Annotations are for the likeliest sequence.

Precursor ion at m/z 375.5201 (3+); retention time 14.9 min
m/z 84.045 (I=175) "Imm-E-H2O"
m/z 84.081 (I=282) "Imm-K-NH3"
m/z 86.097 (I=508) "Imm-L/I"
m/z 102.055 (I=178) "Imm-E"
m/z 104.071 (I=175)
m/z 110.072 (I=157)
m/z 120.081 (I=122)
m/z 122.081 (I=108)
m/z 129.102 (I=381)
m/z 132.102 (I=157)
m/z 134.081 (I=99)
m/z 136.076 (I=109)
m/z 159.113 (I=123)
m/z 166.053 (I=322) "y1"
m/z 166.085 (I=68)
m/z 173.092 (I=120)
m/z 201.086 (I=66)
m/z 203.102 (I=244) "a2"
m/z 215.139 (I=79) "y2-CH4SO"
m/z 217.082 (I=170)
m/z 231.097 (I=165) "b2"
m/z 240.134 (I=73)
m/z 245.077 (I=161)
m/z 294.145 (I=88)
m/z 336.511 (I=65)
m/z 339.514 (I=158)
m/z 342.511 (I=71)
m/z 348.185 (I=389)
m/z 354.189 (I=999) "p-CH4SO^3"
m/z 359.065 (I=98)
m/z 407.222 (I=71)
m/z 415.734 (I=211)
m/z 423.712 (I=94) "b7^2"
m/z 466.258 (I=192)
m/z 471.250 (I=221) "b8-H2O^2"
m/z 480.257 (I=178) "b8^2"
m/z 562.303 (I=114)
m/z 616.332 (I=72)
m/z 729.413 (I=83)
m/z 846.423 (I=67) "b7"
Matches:
1) TEKKTEEIM(+15.99) (very likely)
PTMs: oxidation on M9
Chemical formula: C46H81N11O19S
Monoisotopic mass: 1123.5431 Da
Precursor error: -4.1 ppm
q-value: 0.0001
Protein match: Acyl-coenzyme A diphosphatase NUDT19 (NUDT19, A8MXV4)
Protein positions: 325-333
Measured neutral mass: 1123.538 Da

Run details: Biological source: Homo sapiens. Sample details: strain: HMy2.C1R transfected with HLA-B*40:02; material: B lymphoblastoid cells; extract: HLA class I-bound peptides (W6/32 immunoaffinity, acid elution). Which protease was used? None; the peptides were measured undigested. Precursors were fragmented using HCD; instrument: Q Exactive.